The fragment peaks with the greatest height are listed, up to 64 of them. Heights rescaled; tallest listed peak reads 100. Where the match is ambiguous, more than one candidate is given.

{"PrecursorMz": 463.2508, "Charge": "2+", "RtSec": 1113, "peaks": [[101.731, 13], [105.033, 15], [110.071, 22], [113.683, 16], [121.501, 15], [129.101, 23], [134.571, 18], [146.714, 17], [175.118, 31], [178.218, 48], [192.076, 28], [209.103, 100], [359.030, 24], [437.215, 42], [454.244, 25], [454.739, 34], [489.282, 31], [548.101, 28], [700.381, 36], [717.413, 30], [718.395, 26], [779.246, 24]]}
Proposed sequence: AHLDTGRR - 35%; anything else - 65%
Precursor neutral mass: 924.487 Da
Fragment ions: imm H 110.071, y_1 175.118, b_2 209.103, b_4 437.215, precursor-H2O 2+ 454.244, precursor-NH3 2+ 454.739, y_4 489.282, y_6-NH3 700.381, y_6 717.413

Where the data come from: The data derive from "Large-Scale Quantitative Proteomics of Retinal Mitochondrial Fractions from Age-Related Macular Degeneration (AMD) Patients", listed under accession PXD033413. Species sampled: Homo sapiens. Experimental condition: material: retinal pigment epithelium, organelle-enriched fraction; clinical group: no AMD (Minnesota Grading System stage 1). Protein digestion was performed with trypsin. Note that the instrument was Orbitrap Fusion Lumos.